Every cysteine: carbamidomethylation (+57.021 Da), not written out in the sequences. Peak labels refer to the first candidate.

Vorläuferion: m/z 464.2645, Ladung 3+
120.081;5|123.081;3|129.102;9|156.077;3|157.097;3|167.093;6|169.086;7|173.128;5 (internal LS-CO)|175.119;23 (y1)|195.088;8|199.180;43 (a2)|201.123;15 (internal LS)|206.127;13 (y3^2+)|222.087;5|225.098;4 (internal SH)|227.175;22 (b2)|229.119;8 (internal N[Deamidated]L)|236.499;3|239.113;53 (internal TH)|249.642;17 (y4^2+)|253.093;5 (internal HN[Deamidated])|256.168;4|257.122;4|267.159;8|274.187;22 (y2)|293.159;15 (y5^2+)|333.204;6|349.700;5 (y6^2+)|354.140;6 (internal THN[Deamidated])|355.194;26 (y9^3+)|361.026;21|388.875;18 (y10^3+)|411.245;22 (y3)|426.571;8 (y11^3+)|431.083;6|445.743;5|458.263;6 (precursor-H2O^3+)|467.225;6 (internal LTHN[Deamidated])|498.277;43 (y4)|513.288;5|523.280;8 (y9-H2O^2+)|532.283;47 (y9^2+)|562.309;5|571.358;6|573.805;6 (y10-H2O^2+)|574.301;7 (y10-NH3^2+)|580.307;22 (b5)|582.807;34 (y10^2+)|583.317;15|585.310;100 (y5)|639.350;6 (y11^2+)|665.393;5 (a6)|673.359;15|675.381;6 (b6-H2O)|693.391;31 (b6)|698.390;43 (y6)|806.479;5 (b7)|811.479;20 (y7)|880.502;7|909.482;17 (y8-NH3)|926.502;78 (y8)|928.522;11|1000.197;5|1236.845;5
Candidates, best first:
* LLTHN[Deamidated]LLSSHVR	99%
Modified residues: deamidation on N5
Formula: C61H103N19O18
Calculated monoisotopic mass: 1389.7728 Da
Cleavages seen: 11 of 11
Source protein: Multifunctional methyltransferase subunit TRM112-like protein (TRMT112, Q9UI30)
Protein's organism: Homo sapiens
Stretches of unproven order: none

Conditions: The sample analysed here came from Homo sapiens. Conditions of this sample: run type: fraction series; strain: HEK293; material: cells; fraction: 16. The digest was prepared with trypsin. MS/MS fragmentation: HCD.